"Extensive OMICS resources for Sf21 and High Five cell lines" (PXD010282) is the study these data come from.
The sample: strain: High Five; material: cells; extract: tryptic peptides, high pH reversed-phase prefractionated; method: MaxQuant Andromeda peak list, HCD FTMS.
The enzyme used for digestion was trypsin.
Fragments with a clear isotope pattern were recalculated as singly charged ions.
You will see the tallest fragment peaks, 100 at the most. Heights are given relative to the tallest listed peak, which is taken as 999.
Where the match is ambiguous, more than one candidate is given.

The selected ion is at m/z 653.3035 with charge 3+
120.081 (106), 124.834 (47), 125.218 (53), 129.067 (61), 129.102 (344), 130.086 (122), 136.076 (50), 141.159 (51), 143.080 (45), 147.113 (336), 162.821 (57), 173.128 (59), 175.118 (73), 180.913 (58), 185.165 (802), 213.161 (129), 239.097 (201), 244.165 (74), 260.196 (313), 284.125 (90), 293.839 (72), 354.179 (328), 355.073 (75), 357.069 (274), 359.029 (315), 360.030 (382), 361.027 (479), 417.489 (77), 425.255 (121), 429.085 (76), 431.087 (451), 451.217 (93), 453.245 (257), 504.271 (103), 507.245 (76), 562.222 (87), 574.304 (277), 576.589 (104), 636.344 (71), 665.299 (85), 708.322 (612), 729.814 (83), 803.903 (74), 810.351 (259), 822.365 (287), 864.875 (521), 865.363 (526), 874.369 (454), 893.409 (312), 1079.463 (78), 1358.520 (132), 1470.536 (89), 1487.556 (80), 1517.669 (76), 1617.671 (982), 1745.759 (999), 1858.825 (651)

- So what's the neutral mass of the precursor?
  1956.889 Da = 3 × (m/z − 1.00728).

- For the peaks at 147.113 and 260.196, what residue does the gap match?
  The match is leucine or isoleucine (L/I): gap 113.083, residue mass 113.084.

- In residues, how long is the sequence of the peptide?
  Number of residues: 15.

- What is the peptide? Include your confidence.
  VLQC(cam)QFDREYDDELK, 99%

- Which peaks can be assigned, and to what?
  - 120.081: imm(F)
- 129.102: y1-H2O
- 130.086: y1-NH3
- 136.076: imm(Y)
- 147.113: y1
- 185.165: a2
- 213.161: b2
- 260.196: y2
- 504.271: y4
- 665.299: y10++
- 864.875: y13-NH3++
- 874.369: b7-NH3
- 1617.671: y12
- 1745.759: y13
- 1858.825: y14